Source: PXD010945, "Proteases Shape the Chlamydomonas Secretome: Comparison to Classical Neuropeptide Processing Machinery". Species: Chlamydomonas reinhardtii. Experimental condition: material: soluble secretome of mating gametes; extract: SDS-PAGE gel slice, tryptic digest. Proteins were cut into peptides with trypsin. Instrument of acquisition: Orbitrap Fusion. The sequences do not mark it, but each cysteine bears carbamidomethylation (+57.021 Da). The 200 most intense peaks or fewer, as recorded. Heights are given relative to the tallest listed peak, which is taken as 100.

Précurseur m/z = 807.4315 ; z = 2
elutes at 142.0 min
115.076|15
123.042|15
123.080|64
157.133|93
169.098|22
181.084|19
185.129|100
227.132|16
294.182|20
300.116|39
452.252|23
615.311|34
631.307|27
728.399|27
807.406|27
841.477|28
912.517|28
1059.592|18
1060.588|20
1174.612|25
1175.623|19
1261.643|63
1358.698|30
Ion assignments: {"294.182": "y2", "452.252": "y4", "615.311": "y5", "728.399": "y6", "841.477": "y7", "912.517": "y8", "1059.592": "y9", "1174.612": "y10", "1261.643": "y11", "1358.698": "y12", "185.129": "b2", "157.133": "a2", "169.098": "internal AP", "300.116": "internal PSD", "631.307": "internal PSDFAL", "1060.588": "y9 13C", "1175.623": "y10 13C"}
Candidates:
1. AIAPSDFALIYSAFK [99%]
Molecular formula: C78H116N16O21
Theoretical neutral mass: 1612.8501 Da
Mass error: -1.0 ppm
Share of listed intensity explained: 80%
Bond coverage: 11 of 14
Protein: Uncharacterized protein (CHLRE_02g079450v5, A0A2K3E0F6)
Position in protein: 537-551
Organism: Chlamydomonas reinhardtii
Stretches of unproven order: A1-I2, S12-A13, F14-K15